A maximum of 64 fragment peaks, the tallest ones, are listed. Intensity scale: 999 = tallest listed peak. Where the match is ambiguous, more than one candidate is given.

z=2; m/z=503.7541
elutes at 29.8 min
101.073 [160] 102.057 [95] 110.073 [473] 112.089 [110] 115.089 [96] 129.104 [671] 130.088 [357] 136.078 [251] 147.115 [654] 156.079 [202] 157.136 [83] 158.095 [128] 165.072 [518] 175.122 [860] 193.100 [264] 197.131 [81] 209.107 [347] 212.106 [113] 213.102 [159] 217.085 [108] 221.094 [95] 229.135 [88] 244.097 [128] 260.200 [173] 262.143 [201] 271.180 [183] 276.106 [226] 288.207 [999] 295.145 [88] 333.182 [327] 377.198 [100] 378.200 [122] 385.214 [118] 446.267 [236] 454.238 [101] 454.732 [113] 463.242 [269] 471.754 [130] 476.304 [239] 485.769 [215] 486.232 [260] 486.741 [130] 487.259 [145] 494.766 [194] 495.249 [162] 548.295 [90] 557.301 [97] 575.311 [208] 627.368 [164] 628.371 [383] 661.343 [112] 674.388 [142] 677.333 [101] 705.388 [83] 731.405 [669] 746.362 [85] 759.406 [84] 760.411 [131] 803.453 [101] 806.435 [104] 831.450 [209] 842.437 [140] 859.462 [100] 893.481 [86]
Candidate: M[+15.9949]QGVEIADK
Posterior probability: 99%
Modifications: oxidation on M1 | Molecular formula: C41H71N11O16S | Monoisotopic mass: 1005.4801 Da | Mass error: +13.4 ppm | Matched intensity: 33% | Bond coverage: 8 of 8 | Protein match: DNA-directed RNA polymerase subunit beta' (rpoC, A0A1D2KGW4) | Protein positions: 1057-1065 | Protein's organism: Brochothrix thermosphacta | Precursor neutral mass: 1005.494 Da
Fragment matches:
101.073 [160](Q immonium) 102.057 [95](E immonium) 110.073 [473](n/a) 112.089 [110](n/a) 115.089 [96](n/a) 129.104 [671](y1-H2O) 130.088 [357](y1-NH3) 136.078 [251](n/a) 147.115 [654](y1) 156.079 [202](n/a) 157.136 [83](n/a) 158.095 [128](n/a) 165.072 [518](n/a) 175.122 [860](n/a) 193.100 [264](n/a) 197.131 [81](n/a) 209.107 [347](n/a) 212.106 [113](b2-CH4SO) 213.102 [159](n/a) 217.085 [108](n/a) 221.094 [95](n/a) 229.135 [88](n/a) 244.097 [128](n/a) 260.200 [173](n/a) 262.143 [201](y2) 271.180 [183](n/a) 276.106 [226](b2) 288.207 [999](n/a) 295.145 [88](n/a) 333.182 [327](y3) 377.198 [100](n/a) 378.200 [122](n/a) 385.214 [118](n/a) 446.267 [236](y4) 454.238 [101](n/a) 454.732 [113](n/a) 463.242 [269](n/a) 471.754 [130](precursor-CH4SO^2) 476.304 [239](n/a) 485.769 [215](n/a) 486.232 [260](n/a) 486.741 [130](n/a) 487.259 [145](n/a) 494.766 [194](n/a) 495.249 [162](n/a) 548.295 [90](n/a) 557.301 [97](y5-H2O) 575.311 [208](y5) 627.368 [164](n/a) 628.371 [383](n/a) 661.343 [112](n/a) 674.388 [142](y6) 677.333 [101](n/a) 705.388 [83](n/a) 731.405 [669](y7) 746.362 [85](n/a) 759.406 [84](n/a) 760.411 [131](n/a) 803.453 [101](n/a) 806.435 [104](n/a) 831.450 [209](n/a) 842.437 [140](y8-NH3) 859.462 [100](y8) 893.481 [86](n/a)

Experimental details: Recorded for this sample: material: bacterial cells; medium: meat simulation medium; time: exponential growth phase. The protein sample was treated with trypsin for digestion. Measured on Q Exactive HF-X (HCD).